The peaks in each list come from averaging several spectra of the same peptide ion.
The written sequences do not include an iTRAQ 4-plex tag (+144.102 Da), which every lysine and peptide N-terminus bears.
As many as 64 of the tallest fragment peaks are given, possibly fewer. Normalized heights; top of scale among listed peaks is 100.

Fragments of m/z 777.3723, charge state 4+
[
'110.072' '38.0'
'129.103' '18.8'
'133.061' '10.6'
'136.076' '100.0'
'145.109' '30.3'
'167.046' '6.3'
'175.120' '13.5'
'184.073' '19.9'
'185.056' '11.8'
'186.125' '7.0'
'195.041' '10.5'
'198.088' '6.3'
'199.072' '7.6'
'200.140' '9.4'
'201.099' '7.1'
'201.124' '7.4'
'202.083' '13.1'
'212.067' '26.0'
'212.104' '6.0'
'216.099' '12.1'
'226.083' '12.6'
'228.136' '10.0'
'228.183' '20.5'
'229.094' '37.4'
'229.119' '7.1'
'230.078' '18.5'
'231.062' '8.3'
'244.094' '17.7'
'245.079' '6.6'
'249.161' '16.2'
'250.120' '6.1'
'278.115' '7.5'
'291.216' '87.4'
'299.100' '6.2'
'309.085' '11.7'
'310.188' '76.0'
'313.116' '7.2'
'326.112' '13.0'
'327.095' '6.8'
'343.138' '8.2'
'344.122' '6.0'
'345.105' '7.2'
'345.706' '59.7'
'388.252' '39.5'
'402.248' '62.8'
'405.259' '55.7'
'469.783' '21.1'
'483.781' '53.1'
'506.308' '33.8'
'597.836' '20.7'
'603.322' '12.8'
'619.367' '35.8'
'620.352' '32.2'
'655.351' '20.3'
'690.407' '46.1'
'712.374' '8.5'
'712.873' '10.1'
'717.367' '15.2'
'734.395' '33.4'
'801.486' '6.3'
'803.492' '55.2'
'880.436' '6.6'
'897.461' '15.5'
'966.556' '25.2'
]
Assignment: KSDAIYIDDNESNNNNNYNNTNK
Confidence in the match: 99%
Calculated monoisotopic mass: 3105.4601 Da
Matched intensity: 76%
Bonds covered: 13 of 22
Peak annotations:
Y immonium 136.08
y(1)+ 291.22
b(3)++ 310.19
b(5)++ 402.25
b(4)++ 345.71
y(2)+ 405.26
b(5)+ 803.49
b(6)++ 483.78
b(4)+ 690.41
internal-NN 229.09
b(3)+ 619.37
y(3)+ 506.31
y(5)+ 734.40
y(4)+ 620.35
intact tag 145.11
b(6)+ 966.56
b(8)++ 597.84
b(9)++ 655.35
internal-SN-H2O 184.07
internal-DN 230.08
internal-NE 244.09
y(6)+ 897.46
y(5)-NH3+ 717.37
internal-SN 202.08
y(4)-NH3+ 603.32
internal-NE-H2O 226.08
internal-NT 216.10
b(10)++ 13C 712.87
b(10)++ 712.37
internal-DD 231.06
internal-NNN 343.14
internal-NY 278.12
internal-ID-CO 201.12
internal-DDN 345.11
internal-ID 229.12
internal-NN-CO 201.10
y(6)-NH3+ 880.44
internal-NT-H2O 198.09
internal-NY-CO 250.12

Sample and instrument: Species: Plasmodium falciparum. Tandem mass spectra were obtained by HCD.